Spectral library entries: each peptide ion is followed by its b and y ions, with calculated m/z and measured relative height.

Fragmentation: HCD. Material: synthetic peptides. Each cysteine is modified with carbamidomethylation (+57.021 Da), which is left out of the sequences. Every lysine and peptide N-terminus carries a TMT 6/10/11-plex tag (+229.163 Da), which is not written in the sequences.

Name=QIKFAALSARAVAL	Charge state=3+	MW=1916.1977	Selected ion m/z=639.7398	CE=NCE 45
| m/z | intensidade | atribuição |
| ---: | ---: | ---: |
| 120.081 | 170 | Imm-F |
| 132.102 | 220 | y1 |
| 203.139 | 160 | y2 |
| 358.229 | 1000 | b1 |
| 373.245 | 50 | y4 |
| 414.789 | 300 | b3++ |
| 471.313 | 320 | b2 |
| 488.323 | 370 | b4++ |
| 523.842 | 630 | b5++ |
| 529.346 | 80 | y5 |
| 559.360 | 790 | b6++ |
| 600.383 | 120 | y6 |
| 615.902 | 330 | b7++ |
| 659.418 | 310 | b8++ |
| 687.415 | 200 | y7 |
| 694.937 | 130 | b9++ |
| 723.953 | 110 | y12++ |
| 780.495 | 70 | y13++ |
| 800.499 | 130 | y8 |
| 871.536 | 130 | y9 |
| 942.573 | 170 | y10 |
| 1089.641 | 140 | y11 |

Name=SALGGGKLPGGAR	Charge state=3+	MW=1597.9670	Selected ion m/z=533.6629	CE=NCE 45
| m/z | intensidade | atribuição |
| ---: | ---: | ---: |
| 175.119 | 940 | y1 |
| 229.130 | 140 | y5++ |
| 246.156 | 80 | y2 |
| 303.178 | 80 | y3 |
| 317.202 | 690 | b1 |
| 360.199 | 100 | y4 |
| 388.239 | 890 | b2 |
| 457.252 | 940 | y5 |
| 464.301 | 20 | y7++ |
| 492.811 | 40 | y8++ |
| 501.323 | 970 | b3 |
| 515.326 | 1000 | b7++ |
| 521.322 | 70 | y9++ |
| 549.833 | 200 | y10++ |
| 570.336 | 190 | y6 |
| 571.869 | 290 | b8++ |
| 606.375 | 150 | y11++ |
| 615.366 | 100 | b5 |
| 620.395 | 10 | b9++ |
| 641.893 | 100 | y12++ |
| 648.906 | 90 | b10++ |
| 672.388 | 200 | b6 |
| 677.416 | 100 | b11++ |
| 984.615 | 70 | y8 |
| 1041.637 | 60 | y9 |
| 1098.658 | 250 | y10 |

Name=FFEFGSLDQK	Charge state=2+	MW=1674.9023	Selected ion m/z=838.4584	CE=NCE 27
| m/z | intensidade | atribuição |
| ---: | ---: | ---: |
| 376.276 | 120 | y1 |
| 377.239 | 280 | b1 |
| 504.334 | 1000 | y2 |
| 524.307 | 150 | b2 |
| 619.361 | 120 | y3 |
| 653.350 | 310 | b3 |
| 732.445 | 60 | y4 |
| 800.418 | 160 | b4 |
| 819.477 | 60 | y5 |
| 857.440 | 50 | b5 |
| 876.499 | 190 | y6 |
| 944.472 | 60 | b6 |
| 1023.567 | 170 | y7 |
| 1057.556 | 40 | b7 |
| 1152.610 | 80 | y8 |
| 1172.583 | 450 | b8 |
| 1299.678 | 140 | y9 |

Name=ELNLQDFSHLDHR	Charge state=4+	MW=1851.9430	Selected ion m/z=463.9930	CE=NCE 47
| m/z | intensidade | atribuição |
| ---: | ---: | ---: |
| 175.119 | 540 | y1 |
| 312.178 | 950 | y2 |
| 339.178 | 60 | y5++ |
| 359.213 | 1000 | b1 |
| 382.694 | 20 | y6++ |
| 427.205 | 60 | y3 |
| 472.297 | 460 | b2 |
| 540.289 | 100 | y4 |
| 586.340 | 460 | b3 |
| 677.348 | 50 | y5 |
| 699.424 | 50 | b4 |
| 764.380 | 40 | y6 |
| 911.448 | 10 | y7 |

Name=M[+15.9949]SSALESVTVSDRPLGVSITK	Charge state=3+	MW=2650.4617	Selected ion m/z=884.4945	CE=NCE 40
| m/z | intensidade | atribuição |
| ---: | ---: | ---: |
| 376.276 | 1000 | y1 |
| 377.206 | 110 | b1 |
| 464.238 | 40 | b2 |
| 477.323 | 690 | y2 |
| 551.270 | 70 | b3 |
| 590.407 | 210 | y3 |
| 600.387 | 780 | y9++ |
| 622.307 | 160 | b4 |
| 657.901 | 50 | y10++ |
| 677.440 | 540 | y4 |
| 701.417 | 50 | y11++ |
| 735.391 | 120 | b5 |
| 750.951 | 70 | y12++ |
| 776.508 | 120 | y5 |
| 833.529 | 460 | y6 |
| 851.009 | 110 | y14++ |
| 864.433 | 120 | b6 |
| 894.525 | 270 | y15++ |
| 946.613 | 120 | y7 |
| 951.465 | 70 | b7 |
| 959.046 | 90 | y16++ |
| 1015.588 | 100 | y17++ |
| 1043.666 | 830 | y8 |
| 1051.107 | 110 | y18++ |
| 1094.623 | 300 | y19++ |
| 1138.139 | 120 | y20++ |
| 1199.767 | 130 | y9 |
| 1401.826 | 110 | y11 |
| 1500.895 | 50 | y12 |
| 1601.942 | 110 | y13 |
| 1701.011 | 70 | y14 |
| 1788.043 | 80 | y15 |

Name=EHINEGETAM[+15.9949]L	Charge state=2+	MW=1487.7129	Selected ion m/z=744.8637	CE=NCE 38
| m/z | intensidade | atribuição |
| ---: | ---: | ---: |
| 279.137 | 410 | y2 |
| 350.174 | 50 | y3 |
| 359.213 | 290 | b1 |
| 426.724 | 500 | b5++ |
| 455.235 | 590 | b6++ |
| 496.272 | 1000 | b2 |
| 519.756 | 510 | b7++ |
| 570.280 | 220 | b8++ |
| 605.799 | 70 | b9++ |
| 609.356 | 540 | b3 |
| 723.399 | 330 | b4 |
| 852.441 | 210 | b5 |
| 909.463 | 140 | b6 |
| 1038.505 | 200 | b7 |
| 1139.553 | 60 | b8 |
| 1210.590 | 40 | b9 |

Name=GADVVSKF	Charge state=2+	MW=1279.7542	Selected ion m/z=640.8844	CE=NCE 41
| m/z | intensidade | atribuição |
| ---: | ---: | ---: |
| 166.086 | 80 | y1 |
| 287.192 | 90 | b1 |
| 358.229 | 80 | b2 |
| 473.256 | 1000 | b3 |
| 523.344 | 110 | y2 |
| 558.345 | 120 | b7++ |
| 572.324 | 420 | b4 |
| 610.376 | 250 | y3 |
| 671.393 | 280 | b5 |
| 709.445 | 120 | y4 |
| 758.425 | 130 | b6 |
| 808.513 | 140 | y5 |
| 923.540 | 60 | y6 |

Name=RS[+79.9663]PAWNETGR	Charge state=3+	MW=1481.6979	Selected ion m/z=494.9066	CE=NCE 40
| m/z | intensidade | atribuição |
| ---: | ---: | ---: |
| 175.119 | 630 | y1 |
| 193.639 | 900 | b1++ |
| 232.140 | 140 | y2 |
| 277.138 | 860 | b2++ |
| 333.188 | 630 | y3 |
| 361.183 | 230 | b4++ |
| 386.271 | 120 | b1 |
| 465.725 | 60 | y8++ |
| 511.245 | 120 | b6++ |
| 575.766 | 70 | b7++ |
| 576.274 | 1000 | y5 |
| 762.353 | 730 | y6 |
| 833.390 | 290 | y7 |
| 930.443 | 800 | y8 |